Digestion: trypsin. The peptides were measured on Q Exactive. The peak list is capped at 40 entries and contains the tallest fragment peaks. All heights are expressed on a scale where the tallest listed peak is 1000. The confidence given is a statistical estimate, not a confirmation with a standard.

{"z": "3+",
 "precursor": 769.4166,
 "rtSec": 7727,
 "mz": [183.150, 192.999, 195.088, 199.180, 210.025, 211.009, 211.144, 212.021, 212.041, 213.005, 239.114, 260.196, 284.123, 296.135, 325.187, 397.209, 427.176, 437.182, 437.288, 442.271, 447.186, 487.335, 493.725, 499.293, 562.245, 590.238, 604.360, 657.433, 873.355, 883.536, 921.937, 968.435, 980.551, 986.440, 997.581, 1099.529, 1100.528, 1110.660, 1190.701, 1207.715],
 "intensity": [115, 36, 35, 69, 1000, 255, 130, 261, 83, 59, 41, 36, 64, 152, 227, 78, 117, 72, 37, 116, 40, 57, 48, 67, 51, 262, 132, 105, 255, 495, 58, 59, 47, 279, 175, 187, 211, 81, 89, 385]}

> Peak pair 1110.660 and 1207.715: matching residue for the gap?
Peak-to-peak difference 97.055; matches proline (P), residue mass 97.053.

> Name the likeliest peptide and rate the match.
TGHMYPADILPLNPEAVAKLR (99%)

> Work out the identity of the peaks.
487.34 = y4 | 883.54 = y8 | 442.27 = y8^2+ | 997.58 = y9 | 499.29 = y9^2+ | 1110.66 = y10 | 1207.72 = y11 | 604.36 = y11^2+ | 296.14 = b3 | 427.18 = b4 | 590.24 = b5 | 873.36 = b8 | 437.18 = b8^2+ | 986.44 = b9 | 493.73 = b9^2+ | 1099.53 = b10 | 980.55 = y9-NH3 | 968.44 = b9-H2O | 562.25 = a5 | 183.15 = int(LP-CO) | 195.09 = int(GH) | 211.14 = int(LP) | 284.12 = int(PAD) | 325.19 = int(PLN) | 397.21 = int(PADI) | 447.19 = int(YPAD) | 1100.53 = b10 13C